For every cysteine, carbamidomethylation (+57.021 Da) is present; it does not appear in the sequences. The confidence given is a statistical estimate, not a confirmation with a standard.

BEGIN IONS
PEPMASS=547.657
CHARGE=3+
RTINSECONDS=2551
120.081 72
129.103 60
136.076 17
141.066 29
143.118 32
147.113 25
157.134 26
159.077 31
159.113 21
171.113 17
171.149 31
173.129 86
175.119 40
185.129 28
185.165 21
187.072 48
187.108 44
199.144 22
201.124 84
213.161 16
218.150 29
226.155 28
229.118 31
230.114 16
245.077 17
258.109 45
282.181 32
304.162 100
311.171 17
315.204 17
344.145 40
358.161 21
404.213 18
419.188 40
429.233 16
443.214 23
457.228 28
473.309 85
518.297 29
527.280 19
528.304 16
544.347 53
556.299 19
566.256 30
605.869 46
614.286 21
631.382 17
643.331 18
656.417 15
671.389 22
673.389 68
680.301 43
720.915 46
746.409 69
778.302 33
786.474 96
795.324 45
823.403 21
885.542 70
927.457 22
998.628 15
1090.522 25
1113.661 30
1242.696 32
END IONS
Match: LSVVEDIVLEAPKTK, probability 0.99
PTMs: none
Formula: C74H129N17O24
Theoretical neutral mass: 1639.9396 Da
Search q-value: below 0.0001
From protein: Large ribosomal subunit protein uL4 (rplD, A0A103QPZ1)
Residues: 123-137
Observed mass: 1639.949 Da
Order not shown by the fragments: L1-S2, P12-T14
Labelled peaks:
129.103: y1-H2O
147.113: y1
173.129: a2
201.124: b2
282.181: b3-H2O
344.145: internal VED
358.161: internal EDI
443.214: internal VVED
457.228: internal VEDI
473.309: y4
528.304: b5
544.347: y5
643.331: b6
671.389: y12^2+
673.389: y6
720.915: y13^2+
786.474: y7
885.542: y8
998.628: y9
1113.661: y10
1242.696: y11

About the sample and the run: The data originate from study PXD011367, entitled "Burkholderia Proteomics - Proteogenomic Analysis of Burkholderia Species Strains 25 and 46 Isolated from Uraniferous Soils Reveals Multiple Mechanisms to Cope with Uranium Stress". Taxonomy: Burkholderia sp. H5.7(2011). Recorded for this sample: strain: SRS-46; genome: SAMN08567954; material: cells; treatment: uranyl nitrate; dose: 1000 µM uranium; time: 1 day; medium: 4 M medium with 0.04% yeast extract. The protein sample was treated with trypsin for digestion. Spectra from Q Exactive.